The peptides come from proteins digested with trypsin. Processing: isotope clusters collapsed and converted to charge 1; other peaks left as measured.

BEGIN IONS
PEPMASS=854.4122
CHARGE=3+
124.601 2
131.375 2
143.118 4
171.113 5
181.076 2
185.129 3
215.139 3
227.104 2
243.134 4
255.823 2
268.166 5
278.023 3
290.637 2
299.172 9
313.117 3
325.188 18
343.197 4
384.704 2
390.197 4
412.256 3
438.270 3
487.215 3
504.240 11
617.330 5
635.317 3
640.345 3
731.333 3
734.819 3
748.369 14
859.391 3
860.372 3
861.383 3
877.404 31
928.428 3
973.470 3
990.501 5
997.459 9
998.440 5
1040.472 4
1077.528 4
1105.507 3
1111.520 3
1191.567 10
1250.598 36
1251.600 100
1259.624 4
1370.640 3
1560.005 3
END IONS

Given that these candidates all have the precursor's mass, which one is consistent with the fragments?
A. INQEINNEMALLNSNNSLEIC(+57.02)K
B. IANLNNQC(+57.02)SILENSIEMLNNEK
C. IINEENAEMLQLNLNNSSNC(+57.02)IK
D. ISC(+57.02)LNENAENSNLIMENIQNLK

Answer: B

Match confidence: 99%
Peak identities:
390.197,y3
504.240,y4
617.330,y5
748.369,y6
877.404,y7
990.501,y8
1077.528,y9
1191.567,y10
185.129,b2
299.172,b3
412.256,b4
640.345,b6
928.428,b8
487.215,y4-NH3
731.333,y6-NH3
859.391,y7-H2O
860.372,y7-NH3
973.470,y8-NH3
997.459,b9-H2O
998.440,b9-NH3
1111.520,b10-NH3